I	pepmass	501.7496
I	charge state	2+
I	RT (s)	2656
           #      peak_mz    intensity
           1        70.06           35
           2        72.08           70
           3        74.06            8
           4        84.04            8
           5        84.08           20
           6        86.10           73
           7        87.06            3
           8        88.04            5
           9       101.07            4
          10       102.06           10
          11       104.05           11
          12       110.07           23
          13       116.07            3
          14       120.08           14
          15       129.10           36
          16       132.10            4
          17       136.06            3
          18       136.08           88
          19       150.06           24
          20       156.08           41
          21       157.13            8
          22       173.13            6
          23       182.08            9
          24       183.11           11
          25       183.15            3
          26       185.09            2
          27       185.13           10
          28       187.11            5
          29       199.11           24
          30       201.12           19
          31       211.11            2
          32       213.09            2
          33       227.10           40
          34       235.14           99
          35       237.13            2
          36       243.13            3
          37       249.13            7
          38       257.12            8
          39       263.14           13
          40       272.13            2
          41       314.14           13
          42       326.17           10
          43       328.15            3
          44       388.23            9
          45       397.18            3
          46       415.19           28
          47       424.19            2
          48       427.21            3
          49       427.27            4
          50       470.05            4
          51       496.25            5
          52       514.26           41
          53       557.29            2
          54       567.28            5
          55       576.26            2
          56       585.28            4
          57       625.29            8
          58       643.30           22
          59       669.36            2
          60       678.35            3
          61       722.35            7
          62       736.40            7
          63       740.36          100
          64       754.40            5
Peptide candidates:
1) YVPEVTGTH [99%]
Modifications: none
Elemental formula: C45H67N11O15
Mass error: +2.8 ppm
Backbone bonds with an ion: 7 of 8
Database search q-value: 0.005
Source protein: Filamin-A (FLNA, P21333)
Residues: 346-354
Organism: Homo sapiens
Neutral mass: 1001.485 Da
Residues whose order the peaks leave open: Y1-V2
Annotation: 740.36 (y7) | 235.14 (a2) | 136.08 (Imm-Y) | 72.08 (Imm-V) | 156.08 (y1) | 514.26 (y5) | 227.10 (internal PE) | 70.06 (Imm-P) | 415.19 (y4) | 199.11 (internal PE-CO) | 110.07 (Imm-H) | 643.30 (y6) | 201.12 (internal VT) | 263.14 (b2) | 314.14 (y3) | 183.11 (internal VT-H2O) | 326.17 (internal VPE) | 102.06 (Imm-E) | 257.12 (y2) | 84.04 (Imm-E-H2O) | 625.29 (y6-H2O) | 74.06 (Imm-T) | 722.35 (y7-H2O) | 173.13 (internal VT-CO) | 496.25 (y5-H2O) | 397.18 (y4-H2O)

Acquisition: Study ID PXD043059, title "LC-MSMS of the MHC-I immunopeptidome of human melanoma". Sample from Homo sapiens. Sample conditions: extract: MHC class I immunoprecipitated peptides. Sample preparation did not include digestion with a protease. Instrument: orbitrap.